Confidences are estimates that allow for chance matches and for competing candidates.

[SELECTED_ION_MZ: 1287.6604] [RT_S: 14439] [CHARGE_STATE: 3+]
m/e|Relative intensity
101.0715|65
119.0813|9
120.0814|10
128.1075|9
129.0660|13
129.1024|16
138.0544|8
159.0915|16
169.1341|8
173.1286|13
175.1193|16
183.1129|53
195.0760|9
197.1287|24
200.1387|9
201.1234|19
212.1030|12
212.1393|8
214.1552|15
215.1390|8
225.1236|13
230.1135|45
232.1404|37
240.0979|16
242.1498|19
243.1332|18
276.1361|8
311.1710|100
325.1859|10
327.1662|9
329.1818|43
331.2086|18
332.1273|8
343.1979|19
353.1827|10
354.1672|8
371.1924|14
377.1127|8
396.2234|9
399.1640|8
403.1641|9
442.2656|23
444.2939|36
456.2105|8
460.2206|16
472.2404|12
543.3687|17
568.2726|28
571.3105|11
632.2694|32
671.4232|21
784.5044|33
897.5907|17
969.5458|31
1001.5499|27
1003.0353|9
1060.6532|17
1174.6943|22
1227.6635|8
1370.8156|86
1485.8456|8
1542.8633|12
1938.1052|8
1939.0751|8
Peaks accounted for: y1 +R at 175.12, y2 +G at 232.14, y3 +V at 331.21, y4 +L at 444.29, y6 +QV at 671.42, y7 +L at 784.50, y8 +I at 897.59, y9 +Y at 1060.65, y10 +N at 1174.69, y12 +PV at 1370.82, y13 +D at 1485.85, y14 +G at 1542.86, y18(2+) at 1001.55, b2 +VT at 201.12, b3 +Q at 329.18, b4 +L at 442.27, b5 +E at 571.31, y18-CH4SO(2+) at 969.55, b2-H2O at 183.11, b3-H2O at 311.17, a2 at 173.13, int VP-CO at 169.13, int VP at 197.13, int TQ-H2O at 212.10, int QL-CO at 214.16, int LE-CO at 215.14, int LE-H2O at 225.12, int TQ at 230.11, int QL at 242.15, int LE at 243.13, int M(+15.99)K at 276.14, int TQL-H2O at 325.19, int PSM(+15.99) at 332.13, int TQL at 343.20, int QLE-H2O at 353.18, int QLE at 371.19, int SC(+57.02)E at 377.11, int C(+57.02)EI at 403.16, int PSM(+15.99)K at 460.22, int TQLE at 472.24, int PSM(+15.99)KGD at 632.27, immonium Q at 101.07, immonium W at 159.09
Call: VTQLEGNSC(+57.02)EILWETVPSM(+15.99)KGDPVNYILQVLVGR
Probability correct: 99%
Alternative assignments: none
Modifications: carbamidomethylation on C9 and oxidation on M19; Chemical formula: C170H274N44O54S2; Precursor mass error: +2.7 ppm; Share of listed intensity explained: 82%; Bonds covered: 17 of 33; Protein: Fibronectin type III domain-containing protein 3B (FNDC3B, Q53EP0); Location: 1062-1095; Measured neutral mass: 3859.959 Da; Residues whose order the peaks leave open: V1-T2, G6-V16, P17-K20, P23-V24, Q29-V30

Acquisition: Sample origin: Homo sapiens. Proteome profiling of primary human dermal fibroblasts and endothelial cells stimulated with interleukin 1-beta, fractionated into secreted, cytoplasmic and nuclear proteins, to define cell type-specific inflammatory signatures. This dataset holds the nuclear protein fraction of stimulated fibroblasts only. Recorded for this sample: material: fibroblast cells; treatment: interleukin 1-beta; extract: nuclear protein fraction; method: data-dependent LC-MS/MS, Q Exactive, label-free. Digestion of the proteins employed trypsin. The spectra were recorded with HCD fragmentation.